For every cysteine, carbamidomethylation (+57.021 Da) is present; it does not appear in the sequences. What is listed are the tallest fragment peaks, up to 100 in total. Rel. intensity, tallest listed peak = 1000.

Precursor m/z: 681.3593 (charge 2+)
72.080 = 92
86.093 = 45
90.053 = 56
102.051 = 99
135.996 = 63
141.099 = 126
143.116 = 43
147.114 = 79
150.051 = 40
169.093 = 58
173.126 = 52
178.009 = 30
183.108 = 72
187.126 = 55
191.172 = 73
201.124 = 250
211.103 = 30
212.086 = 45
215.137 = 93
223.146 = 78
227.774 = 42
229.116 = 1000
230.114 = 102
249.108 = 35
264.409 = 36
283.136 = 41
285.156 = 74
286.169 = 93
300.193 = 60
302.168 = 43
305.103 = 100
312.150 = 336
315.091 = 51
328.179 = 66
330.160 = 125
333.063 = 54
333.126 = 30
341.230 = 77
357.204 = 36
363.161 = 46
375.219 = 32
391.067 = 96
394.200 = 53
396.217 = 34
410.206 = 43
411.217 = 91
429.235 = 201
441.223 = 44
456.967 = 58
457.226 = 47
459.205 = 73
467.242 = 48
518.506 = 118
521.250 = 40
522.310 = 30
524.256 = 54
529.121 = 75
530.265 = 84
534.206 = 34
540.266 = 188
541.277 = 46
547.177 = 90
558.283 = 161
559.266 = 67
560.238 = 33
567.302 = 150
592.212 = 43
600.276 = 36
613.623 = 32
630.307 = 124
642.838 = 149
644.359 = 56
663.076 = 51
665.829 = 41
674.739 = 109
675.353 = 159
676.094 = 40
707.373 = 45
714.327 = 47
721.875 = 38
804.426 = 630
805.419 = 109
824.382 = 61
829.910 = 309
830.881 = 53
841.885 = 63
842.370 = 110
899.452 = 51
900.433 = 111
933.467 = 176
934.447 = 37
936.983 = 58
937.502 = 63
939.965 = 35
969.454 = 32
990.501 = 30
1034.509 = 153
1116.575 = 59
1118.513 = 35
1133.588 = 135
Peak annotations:
- 147.11: y(1) +K
- 375.22: y(3) +EV
- 707.37: y(6) +ANF
- 804.43: y(7) +P
- 933.47: y(8) +E
- 467.24: y(8)^2+
- 1034.51: y(9) +T
- 1133.59: y(10) +V
- 567.30: y(10)^2+
- 229.12: b(2) +VE
- 429.24: b(4) +VT
- 558.28: b(5) +E
- 394.20: y(7)-NH3^2+
- 1116.58: y(10)-NH3
- 411.22: b(4)-H2O
- 540.27: b(5)-H2O
- 969.45: b(9)-H2O
- 201.12: a(2)
- 300.19: a(3)
- 72.08: V immonium
What it could be:
1. VEVTEPANFEVK, probability 90%
Modifications: none
Formula: C61H96N14O21
Theoretical neutral mass: 1360.6874 Da
Mass error: +12.2 ppm
Intensity explained: 40%
Cleavages seen: 7 of 11
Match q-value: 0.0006
Source protein: Single-stranded DNA binding protein Ssb-like OB fold domain-containing protein (L484_001332, W9RPM9)
Protein positions: 123-134

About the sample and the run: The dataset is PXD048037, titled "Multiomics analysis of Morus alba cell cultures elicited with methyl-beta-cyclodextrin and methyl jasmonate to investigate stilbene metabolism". Species sampled: Morus alba. Recorded for this sample: material: suspension culture cells; extract: total protein, phenol extraction, tryptic digest; time: 72 h. Enzyme: trypsin. Acquisition: CID on 6550 iFunnel Q-TOF LC/MS.